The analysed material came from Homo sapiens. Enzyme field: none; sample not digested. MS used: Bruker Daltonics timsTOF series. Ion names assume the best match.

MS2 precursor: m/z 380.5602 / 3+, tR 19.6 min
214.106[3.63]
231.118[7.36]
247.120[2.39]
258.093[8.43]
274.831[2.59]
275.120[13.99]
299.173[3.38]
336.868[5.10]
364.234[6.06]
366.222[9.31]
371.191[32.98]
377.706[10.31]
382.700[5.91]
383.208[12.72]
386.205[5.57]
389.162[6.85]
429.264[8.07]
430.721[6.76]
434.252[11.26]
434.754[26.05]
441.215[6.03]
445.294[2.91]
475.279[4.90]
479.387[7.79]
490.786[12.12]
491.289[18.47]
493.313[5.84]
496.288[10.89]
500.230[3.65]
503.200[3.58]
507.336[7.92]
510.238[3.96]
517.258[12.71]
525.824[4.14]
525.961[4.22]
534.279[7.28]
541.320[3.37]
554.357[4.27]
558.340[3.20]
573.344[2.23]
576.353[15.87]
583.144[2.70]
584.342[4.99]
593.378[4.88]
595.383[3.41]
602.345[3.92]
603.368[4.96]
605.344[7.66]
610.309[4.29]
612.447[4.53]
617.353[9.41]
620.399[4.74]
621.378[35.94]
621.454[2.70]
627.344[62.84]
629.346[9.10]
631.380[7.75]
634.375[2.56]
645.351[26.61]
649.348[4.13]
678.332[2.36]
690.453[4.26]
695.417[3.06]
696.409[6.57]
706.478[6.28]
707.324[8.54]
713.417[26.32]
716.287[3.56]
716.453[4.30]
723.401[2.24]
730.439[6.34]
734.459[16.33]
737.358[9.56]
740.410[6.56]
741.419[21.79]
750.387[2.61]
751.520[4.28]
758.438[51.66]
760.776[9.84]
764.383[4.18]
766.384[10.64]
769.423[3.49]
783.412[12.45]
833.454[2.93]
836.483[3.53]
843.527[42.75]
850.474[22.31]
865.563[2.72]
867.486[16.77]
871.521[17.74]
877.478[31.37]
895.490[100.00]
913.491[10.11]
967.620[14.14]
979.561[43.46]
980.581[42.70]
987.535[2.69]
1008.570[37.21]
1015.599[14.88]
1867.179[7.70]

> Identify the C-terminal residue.
L/I, that is, leucine or isoleucine.

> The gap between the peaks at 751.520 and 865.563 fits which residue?
The peaks are 114.043 apart, matching asparagine (N) with residue mass 114.043.

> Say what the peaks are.
751.520 y6, 865.563 y7, 275.120 b2, 389.162 b3, 517.258 b4, 645.351 b5, 895.490 b7, 1008.570 b8, 500.230 b4-NH3, 627.344 b5-H2O, 764.383 b6-H2O, 382.700 b6-H2O++, 877.478 b7-H2O, 496.288 b8-NH3++, 617.353 a5, 867.486 a7, 980.581 a8, 364.234 internal HLI, 507.336 internal KKHL

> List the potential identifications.
#1 HHNKKHLIL	0.99

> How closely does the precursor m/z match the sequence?
Calc. m/z 380.5647, error -11.9 ppm.

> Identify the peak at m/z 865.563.
The ion y7 accounts for m/z 865.563: the last 7 residues (NKKHLIL), charge 1+.

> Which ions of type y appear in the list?
y6 and y7.